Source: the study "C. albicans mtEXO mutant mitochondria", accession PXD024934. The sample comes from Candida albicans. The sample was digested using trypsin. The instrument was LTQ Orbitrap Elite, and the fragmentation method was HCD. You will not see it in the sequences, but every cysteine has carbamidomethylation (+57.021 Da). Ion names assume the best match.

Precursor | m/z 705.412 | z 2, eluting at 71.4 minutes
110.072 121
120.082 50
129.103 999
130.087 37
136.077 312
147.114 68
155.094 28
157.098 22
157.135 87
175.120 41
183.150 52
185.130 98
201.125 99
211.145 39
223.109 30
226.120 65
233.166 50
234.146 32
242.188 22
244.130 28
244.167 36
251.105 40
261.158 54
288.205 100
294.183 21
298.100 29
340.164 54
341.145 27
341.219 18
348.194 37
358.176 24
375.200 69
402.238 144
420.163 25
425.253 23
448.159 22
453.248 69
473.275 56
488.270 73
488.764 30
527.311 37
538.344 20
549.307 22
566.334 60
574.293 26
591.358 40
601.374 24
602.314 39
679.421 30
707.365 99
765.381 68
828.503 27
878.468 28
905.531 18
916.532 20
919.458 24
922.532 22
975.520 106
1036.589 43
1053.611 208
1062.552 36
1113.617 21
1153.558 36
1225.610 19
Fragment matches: y1 +K = 147.114, y2 +N = 261.158, y3 +N = 375.200, y5 +LI = 601.374, y7 +NL = 828.503, y9 +PQ = 1053.611, y9++ = 527.311, y10++ +K = 591.358, b8 = 922.532, y1-H2O = 129.103, y1-NH3 = 130.087, y2-NH3 = 244.130, y3-NH3 = 358.176, y9-NH3 = 1036.589, b10-H2O++ = 566.334, a2 = 201.125
Best match: DLKPQNLLINNK
Est. probability: 99%
PTMs: none
Chemical formula: C62H108N18O19
Calculated mass: 1408.8038 Da
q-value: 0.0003
Neutral mass: 1408.809 Da
Order not shown by the fragments: D1-L2, P4-Q5, N6-L7
Likely also present: LAYSPLYEAPASK/2 at m/z 705.37, with b2 = 185.130, y2 = 234.146, b3 = 348.194, y4 = 402.238, y5 = 473.275, y7 = 765.381, y8 = 878.468, y9 = 975.520, y10 = 1062.552